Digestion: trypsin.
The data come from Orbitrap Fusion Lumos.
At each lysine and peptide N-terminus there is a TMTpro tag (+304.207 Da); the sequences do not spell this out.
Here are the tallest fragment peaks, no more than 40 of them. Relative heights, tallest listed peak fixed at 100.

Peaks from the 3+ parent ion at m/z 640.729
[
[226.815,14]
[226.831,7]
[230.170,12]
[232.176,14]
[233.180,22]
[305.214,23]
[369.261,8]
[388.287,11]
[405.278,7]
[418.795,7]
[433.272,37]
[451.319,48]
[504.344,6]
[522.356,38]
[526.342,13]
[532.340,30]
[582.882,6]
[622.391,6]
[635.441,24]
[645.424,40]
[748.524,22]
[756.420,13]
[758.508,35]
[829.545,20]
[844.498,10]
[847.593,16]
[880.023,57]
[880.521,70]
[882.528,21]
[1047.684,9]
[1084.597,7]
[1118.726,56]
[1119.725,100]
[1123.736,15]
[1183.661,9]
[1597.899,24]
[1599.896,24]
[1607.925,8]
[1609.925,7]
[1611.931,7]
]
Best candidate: KVSQLDW[Trp->Kynurenin]K - low
Assignments:
cleaved tag	305.21
b1^2+	369.26
b2^2+	418.80
y1	451.32
b4^2+	526.34
b5^2+	582.88
y3	756.42
y6	1084.60
y7	1183.66